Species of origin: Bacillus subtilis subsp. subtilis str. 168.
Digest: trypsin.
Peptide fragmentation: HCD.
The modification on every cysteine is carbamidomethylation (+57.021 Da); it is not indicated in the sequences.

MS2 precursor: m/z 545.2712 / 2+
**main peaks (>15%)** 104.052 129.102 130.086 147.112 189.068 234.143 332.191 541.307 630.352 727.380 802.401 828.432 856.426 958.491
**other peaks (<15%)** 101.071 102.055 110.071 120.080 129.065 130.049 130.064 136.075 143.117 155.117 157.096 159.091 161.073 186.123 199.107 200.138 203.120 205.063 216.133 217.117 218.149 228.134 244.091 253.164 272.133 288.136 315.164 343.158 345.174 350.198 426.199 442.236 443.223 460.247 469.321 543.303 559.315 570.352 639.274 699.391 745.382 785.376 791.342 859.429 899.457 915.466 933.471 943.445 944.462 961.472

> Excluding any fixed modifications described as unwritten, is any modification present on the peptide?
Modifications to report: none.

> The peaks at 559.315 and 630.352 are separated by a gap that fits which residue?
It works out to 71.037, which fits alanine (A) (residue mass 71.037).

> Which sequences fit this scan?
MGVGDAVQNAK (confident, 99%)

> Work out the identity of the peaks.
Imm-Q: 101.071
Imm-M: 104.052
y1-H2O: 129.102
y1-NH3: 130.086
y1: 147.112
internal GV: 157.096
a2: 161.073
b2: 189.068
y2-H2O: 200.138
y2: 218.149
internal VQ: 228.134
internal GDA: 244.091
b3: 288.136
y3-NH3: 315.164
y3: 332.191
internal VGDA: 343.158
y9-H2O(2+): 442.236
y4-NH3: 443.223
y4: 460.247
y5: 559.315
y6: 630.352
y7: 745.382
y8-NH3: 785.376
y8: 802.401
y10: 958.491

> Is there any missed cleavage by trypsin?
Zero missed sites.